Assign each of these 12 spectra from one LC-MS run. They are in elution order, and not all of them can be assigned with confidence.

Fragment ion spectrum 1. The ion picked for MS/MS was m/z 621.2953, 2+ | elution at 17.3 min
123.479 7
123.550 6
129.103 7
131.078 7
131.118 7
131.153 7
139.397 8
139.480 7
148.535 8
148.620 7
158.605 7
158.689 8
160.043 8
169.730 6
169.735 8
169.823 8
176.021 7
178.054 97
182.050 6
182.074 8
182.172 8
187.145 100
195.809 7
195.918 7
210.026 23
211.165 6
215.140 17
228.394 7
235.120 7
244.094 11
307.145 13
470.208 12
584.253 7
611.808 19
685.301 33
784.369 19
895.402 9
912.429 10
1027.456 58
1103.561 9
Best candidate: TIDQVTNYC[Carbamidomethyl]K
How sure: 0.99
Elemental formula: C52H84N14O19S | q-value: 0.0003 | Precursor neutral mass: 1240.576 Da
Peak assignments: 129.103 [y(1)-H2O]; 187.145 [a(2)]; 215.140 [b(2)]; 244.094 [int(DQ)]; 307.145 [y(2)]; 470.208 [y(3)]; 584.253 [y(4)]; 685.301 [y(5)]; 784.369 [y(6)]; 895.402 [y(7)-NH3]; 912.429 [y(7)]; 1027.456 [y(8)]

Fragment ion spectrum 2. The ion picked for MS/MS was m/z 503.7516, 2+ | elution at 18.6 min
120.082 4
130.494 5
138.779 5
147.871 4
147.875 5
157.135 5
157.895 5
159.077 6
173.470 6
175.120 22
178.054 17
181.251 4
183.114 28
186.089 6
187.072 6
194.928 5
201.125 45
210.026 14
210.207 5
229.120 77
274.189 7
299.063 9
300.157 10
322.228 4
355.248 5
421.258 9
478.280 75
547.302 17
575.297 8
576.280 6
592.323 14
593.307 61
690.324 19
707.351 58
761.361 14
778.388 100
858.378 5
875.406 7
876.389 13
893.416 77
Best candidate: LDANN[Deamidated]GFVR
How sure: 0.95
Other candidates: LDAN[Deamidated]NGFVR 0.05
The peaks do not settle the modification site.
Elemental formula: C43H67N13O15 | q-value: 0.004 | Precursor neutral mass: 1005.489 Da
Peak assignments for the first candidate: 120.082 [imm(F)]; 159.077 [int(DA-CO)]; 175.120 [y(1)]; 186.089 [int(AN)]; 187.072 [int(DA)]; 201.125 [a(2)]; 229.120 [b(2)]; 274.189 [y(2)]; 300.157 [b(3)]; 421.258 [y(3)]; 478.280 [y(4)]; 576.280 [y(5)-NH3]; 593.307 [y(5)]; 690.324 [y(6)-NH3]; 707.351 [y(6)]; 761.361 [y(7)-NH3]; 778.388 [y(7)]; 875.406 [y(8)-H2O]; 876.389 [y(8)-NH3]; 893.416 [y(8)]

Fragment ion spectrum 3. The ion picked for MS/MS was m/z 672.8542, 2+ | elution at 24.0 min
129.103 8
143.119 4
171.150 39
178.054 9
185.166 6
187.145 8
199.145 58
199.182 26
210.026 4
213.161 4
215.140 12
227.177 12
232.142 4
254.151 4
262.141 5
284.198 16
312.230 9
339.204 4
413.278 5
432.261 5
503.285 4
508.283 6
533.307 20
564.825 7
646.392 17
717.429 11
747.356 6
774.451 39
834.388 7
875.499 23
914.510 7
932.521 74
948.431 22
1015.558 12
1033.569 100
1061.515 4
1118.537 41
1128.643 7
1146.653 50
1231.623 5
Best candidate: ILGINSDEAGLKD
How sure: 0.99
Elemental formula: C57H97N15O22 | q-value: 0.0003 | Precursor neutral mass: 1343.694 Da
Peak assignments: 199.182 [a(2)]; 227.177 [b(2)]; 262.141 [y(2)]; 284.198 [b(3)]; 503.285 [y(5)]; 747.356 [y(7)]; 834.388 [y(8)]; 948.431 [y(9)]; 1061.515 [y(10)]; 1118.537 [y(11)]; 1231.623 [y(12)]

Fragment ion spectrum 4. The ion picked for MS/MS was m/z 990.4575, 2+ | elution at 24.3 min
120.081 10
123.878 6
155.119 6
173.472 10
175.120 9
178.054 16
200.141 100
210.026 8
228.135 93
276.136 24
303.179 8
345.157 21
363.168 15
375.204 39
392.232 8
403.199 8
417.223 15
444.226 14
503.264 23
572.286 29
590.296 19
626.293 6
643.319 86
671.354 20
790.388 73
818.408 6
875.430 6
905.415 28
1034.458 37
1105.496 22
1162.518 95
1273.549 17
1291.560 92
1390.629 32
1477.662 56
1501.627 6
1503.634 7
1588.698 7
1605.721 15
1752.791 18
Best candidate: [Carbamidomethyl]-AVFQSVEGAEDFPENGAR
How sure: 0.75
Other candidates: anything else 0.25
Precursor neutral mass: 1978.900 Da
Peak assignments: 120.081 [imm(F)]; 175.120 [y(1)]; 200.141 [a(2)]; 228.135 [b(2)]; 276.136 [int(FQ)]; 303.179 [y(3)]; 345.157 [int(FQS-H2O)]; 363.168 [int(FQS)]; 375.204 [b(3)]; 417.223 [y(4)]; 503.264 [b(4)]; 572.286 [b(5)-H2O]; 590.296 [b(5)]; 626.293 [y(6)-NH3]; 643.319 [y(6)]; 671.354 [b(6)-H2O]; 790.388 [y(7)]; 818.408 [b(7)]; 875.430 [b(8)]; 905.415 [y(8)]; 1034.458 [y(9)]; 1105.496 [y(10)]; 1162.518 [y(11)]; 1273.549 [y(12)-H2O]; 1291.560 [y(12)]; 1390.629 [y(13)]; 1477.662 [y(14)]; 1588.698 [y(15)-NH3]; 1605.721 [y(15)]; 1752.791 [y(16)]

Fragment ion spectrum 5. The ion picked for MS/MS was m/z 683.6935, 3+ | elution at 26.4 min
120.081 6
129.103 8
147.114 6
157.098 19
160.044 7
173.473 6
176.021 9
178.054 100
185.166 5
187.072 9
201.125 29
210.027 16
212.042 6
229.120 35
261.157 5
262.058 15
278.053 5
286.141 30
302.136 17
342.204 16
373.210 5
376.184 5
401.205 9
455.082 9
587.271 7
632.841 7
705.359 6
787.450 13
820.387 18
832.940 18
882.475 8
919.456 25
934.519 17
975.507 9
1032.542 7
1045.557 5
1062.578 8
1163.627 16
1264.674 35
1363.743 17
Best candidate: VGEVSDVVTTQFGYH[Carbamidomethyl]IIK
How sure: 0.70
Other candidates: anything else 0.30
Precursor neutral mass: 2048.059 Da
Peak assignments: 120.081 [imm(F)]; 129.103 [a(2)]; 147.114 [y(1)]; 157.098 [b(2)]; 286.141 [b(3)]; 302.136 [int(VSD)]; 401.205 [int(VSDV)]; 587.271 [b(6)]; 632.841 [y(10)²⁺]; 787.450 [y(6)]; 832.940 [y(14)²⁺]; 882.475 [y(15)²⁺]; 934.519 [y(7)]; 975.507 [y(17)²⁺]; 1045.557 [y(8)-NH3]; 1062.578 [y(8)]; 1163.627 [y(9)]; 1264.674 [y(10)]; 1363.743 [y(11)]

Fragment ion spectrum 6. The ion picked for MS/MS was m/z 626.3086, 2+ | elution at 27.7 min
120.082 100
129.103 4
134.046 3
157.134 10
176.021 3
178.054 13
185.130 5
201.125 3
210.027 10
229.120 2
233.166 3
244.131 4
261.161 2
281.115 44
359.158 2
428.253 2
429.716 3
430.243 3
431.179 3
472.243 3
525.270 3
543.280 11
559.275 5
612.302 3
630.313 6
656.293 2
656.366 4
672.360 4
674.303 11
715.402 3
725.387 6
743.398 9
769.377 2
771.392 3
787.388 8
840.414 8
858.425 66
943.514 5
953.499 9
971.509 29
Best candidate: ALDKDSIDIFD
How sure: 0.99
Elemental formula: C55H86N12O21 | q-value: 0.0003 | Precursor neutral mass: 1250.603 Da
Peak assignments: 120.082 [imm(F)]; 134.046 [y(1)]; 157.134 [a(2)]; 185.130 [b(2)]; 201.125 [int(SI)]; 229.120 [int(LD)]; 233.166 [int(IF-CO)]; 244.131 [int(DK)]; 261.161 [int(IF)]; 281.115 [y(2)]; 359.158 [int(DKD)]; 428.253 [b(4)]; 429.716 [b(8)²⁺]; 431.179 [int(DSID)]; 472.243 [int(LDKD)]; 525.270 [b(5)-H2O]; 543.280 [b(5)]; 612.302 [b(6)-H2O]; 630.313 [b(6)]; 715.402 [a(7)]; 725.387 [b(7)-H2O]; 743.398 [b(7)]; 840.414 [b(8)-H2O]; 858.425 [b(8)]; 943.514 [a(9)]; 953.499 [b(9)-H2O]; 971.509 [b(9)]

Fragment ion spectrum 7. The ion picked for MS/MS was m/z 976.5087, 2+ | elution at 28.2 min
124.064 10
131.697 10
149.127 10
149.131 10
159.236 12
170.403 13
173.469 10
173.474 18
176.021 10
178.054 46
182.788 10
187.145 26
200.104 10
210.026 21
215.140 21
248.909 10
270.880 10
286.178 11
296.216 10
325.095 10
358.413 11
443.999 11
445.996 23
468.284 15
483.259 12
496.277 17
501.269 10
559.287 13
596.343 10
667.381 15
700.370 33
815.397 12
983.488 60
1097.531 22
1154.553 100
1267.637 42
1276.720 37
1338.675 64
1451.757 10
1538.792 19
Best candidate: TIAQSIAIGNPADGFYSVK
How sure: 0.99
Elemental formula: C88H138N22O28 | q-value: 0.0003 | Precursor neutral mass: 1951.003 Da
Peak assignments: 187.145 [a(2)]; 200.104 [int(AQ)]; 215.140 [b(2)]; 286.178 [b(3)]; 483.259 [b(5)-H2O]; 496.277 [y(4)]; 501.269 [b(5)]; 596.343 [b(6)-H2O]; 667.381 [b(7)-H2O]; 700.370 [y(6)]; 815.397 [y(7)]; 983.488 [y(9)]; 1097.531 [y(10)]; 1154.553 [y(11)]; 1267.637 [y(12)]; 1338.675 [y(13)]; 1451.757 [y(14)]; 1538.792 [y(15)]

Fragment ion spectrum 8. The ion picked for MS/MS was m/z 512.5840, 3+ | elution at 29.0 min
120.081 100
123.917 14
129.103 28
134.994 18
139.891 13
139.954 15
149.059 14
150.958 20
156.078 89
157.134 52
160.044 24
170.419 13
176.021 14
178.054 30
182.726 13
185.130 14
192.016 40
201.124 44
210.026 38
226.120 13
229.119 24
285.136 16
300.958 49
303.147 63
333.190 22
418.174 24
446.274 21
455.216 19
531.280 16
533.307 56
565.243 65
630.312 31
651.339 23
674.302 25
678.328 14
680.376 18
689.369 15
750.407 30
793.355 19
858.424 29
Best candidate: ALDKDSIDIFDFH
How sure: 0.99
Elemental formula: C70H102N16O23 | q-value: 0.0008 | Precursor neutral mass: 1534.730 Da
Peak assignments: 120.081 [imm(F)]; 156.078 [y(1)]; 157.134 [a(2)]; 185.130 [b(2)]; 201.124 [int(SI)]; 229.119 [int(LD)]; 285.136 [y(2)-H2O]; 303.147 [y(2)]; 418.174 [y(3)]; 565.243 [y(4)]; 630.312 [b(6)]; 678.328 [y(5)]; 793.355 [y(6)]; 858.424 [b(8)]

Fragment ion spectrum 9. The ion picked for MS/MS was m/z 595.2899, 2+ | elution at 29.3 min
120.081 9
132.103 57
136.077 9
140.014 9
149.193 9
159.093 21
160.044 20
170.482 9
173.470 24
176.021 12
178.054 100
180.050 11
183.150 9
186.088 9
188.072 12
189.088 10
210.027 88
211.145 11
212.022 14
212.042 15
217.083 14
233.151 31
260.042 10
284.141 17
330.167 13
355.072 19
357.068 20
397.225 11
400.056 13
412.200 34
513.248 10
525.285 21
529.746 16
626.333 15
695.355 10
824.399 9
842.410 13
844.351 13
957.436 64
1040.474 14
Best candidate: LPWQTSEDTL
How sure: 0.98
Elemental formula: C53H80N12O19 | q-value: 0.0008 | Precursor neutral mass: 1188.565 Da
Peak assignments: 132.103 [y(1)]; 159.093 [imm(W)]; 183.150 [a(2)]; 211.145 [b(2)]; 233.151 [y(2)]; 330.167 [y(3)-H2O]; 397.225 [b(3)]; 412.200 [int(PWQ)]; 513.248 [int(PWQT)]; 525.285 [b(4)]; 626.333 [b(5)]; 695.355 [b(6)-H2O]; 824.399 [b(7)-H2O]; 842.410 [b(7)]; 957.436 [b(8)]; 1040.474 [b(9)-H2O]

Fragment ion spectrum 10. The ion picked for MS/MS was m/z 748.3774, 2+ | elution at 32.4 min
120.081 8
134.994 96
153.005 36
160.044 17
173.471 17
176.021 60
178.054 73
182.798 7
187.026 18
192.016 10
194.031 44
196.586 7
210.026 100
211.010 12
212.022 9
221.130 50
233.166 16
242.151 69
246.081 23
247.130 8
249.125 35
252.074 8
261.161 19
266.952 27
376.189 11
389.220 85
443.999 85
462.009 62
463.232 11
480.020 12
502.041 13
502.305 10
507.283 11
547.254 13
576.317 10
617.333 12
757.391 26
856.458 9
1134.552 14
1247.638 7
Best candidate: TFLYDVPLHDLY
How sure: 0.90
Elemental formula: C73H102N14O20 | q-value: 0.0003 | Precursor neutral mass: 1494.740 Da
Peak assignments: 120.081 [imm(F)]; 221.130 [a(2)]; 249.125 [b(2)]; 547.254 [y(4)]; 757.391 [y(6)]; 856.458 [y(7)]; 1134.552 [y(9)]; 1247.638 [y(10)]

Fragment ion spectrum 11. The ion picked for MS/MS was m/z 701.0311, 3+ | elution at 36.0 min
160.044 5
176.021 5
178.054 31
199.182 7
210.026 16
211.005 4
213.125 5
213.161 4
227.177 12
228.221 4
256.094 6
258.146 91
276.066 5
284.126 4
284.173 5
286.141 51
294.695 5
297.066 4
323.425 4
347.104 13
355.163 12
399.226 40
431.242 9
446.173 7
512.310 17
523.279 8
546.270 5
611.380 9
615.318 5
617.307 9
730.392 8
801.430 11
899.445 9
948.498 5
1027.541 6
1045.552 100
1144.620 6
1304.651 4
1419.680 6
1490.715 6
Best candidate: [Carbamidomethyl]-DILLVADC[Carbamidomethyl]VPFALADFHK
How sure: 0.75
Other candidates: anything else 0.25
Precursor neutral mass: 2100.071 Da
Peak assignments: 199.182 [int(IL-CO)]; 213.161 [int(LV)]; 227.177 [int(IL)]; 258.146 [a(2)]; 276.066 [int(DC[Carbamidomethyl])]; 284.173 [y(2)]; 286.141 [b(2)]; 347.104 [int(ADC[Carbamidomethyl])]; 399.226 [b(3)]; 431.242 [y(3)]; 446.173 [int(VADC[Carbamidomethyl])]; 512.310 [b(4)]; 523.279 [y(9)²⁺]; 546.270 [y(4)]; 611.380 [b(5)]; 615.318 [int(PFALAD)]; 617.307 [y(5)]; 730.392 [y(6)]; 801.430 [y(7)]; 948.498 [y(8)]; 1027.541 [y(9)-H2O]; 1045.552 [y(9)]; 1144.620 [y(10)]; 1304.651 [y(11)]; 1419.680 [y(12)]; 1490.715 [y(13)]

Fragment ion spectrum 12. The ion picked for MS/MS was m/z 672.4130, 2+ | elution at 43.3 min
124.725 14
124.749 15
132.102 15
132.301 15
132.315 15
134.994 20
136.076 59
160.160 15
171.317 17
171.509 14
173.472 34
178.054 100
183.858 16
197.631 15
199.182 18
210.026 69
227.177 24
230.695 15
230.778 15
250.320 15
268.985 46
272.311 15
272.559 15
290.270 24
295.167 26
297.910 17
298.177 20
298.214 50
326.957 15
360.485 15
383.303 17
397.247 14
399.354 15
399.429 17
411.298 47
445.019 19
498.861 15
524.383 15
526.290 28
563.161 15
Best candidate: LLALIPSIVEYI
How sure: 0.99
Elemental formula: C66H110N12O17 | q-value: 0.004 | Precursor neutral mass: 1342.811 Da
Peak assignments: 132.102 [y(1)]; 136.076 [imm(Y)]; 199.182 [a(2)]; 227.177 [b(2)]; 295.167 [y(2)]; 298.177 [int(IPS)]; 298.214 [b(3)]; 383.303 [a(4)]; 397.247 [int(PSIV)]; 411.298 [b(4)]; 524.383 [b(5)]; 526.290 [int(PSIVE)]

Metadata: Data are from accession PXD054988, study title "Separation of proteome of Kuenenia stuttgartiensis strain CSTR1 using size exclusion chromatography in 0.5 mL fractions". Origin (species): Candidatus Kuenenia stuttgartensis. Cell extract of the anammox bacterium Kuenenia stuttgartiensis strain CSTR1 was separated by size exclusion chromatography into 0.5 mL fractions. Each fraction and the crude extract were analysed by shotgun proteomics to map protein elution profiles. French press lysis, SEC (Superdex 200, 100 mM ammonium bicarbonate), GAPDH internal standard, DTT/IAA, trypsin digestion, C18 desalting, nano-LC-MS/MS on Orbitrap Fusion, 60 min gradient. The sample: run type: fraction series; strain: CSTR1; material: cell extract; extract: size exclusion fraction F18 (0.5 mL); fraction: F18. The protease used was trypsin. Acquired on Orbitrap Fusion with HCD.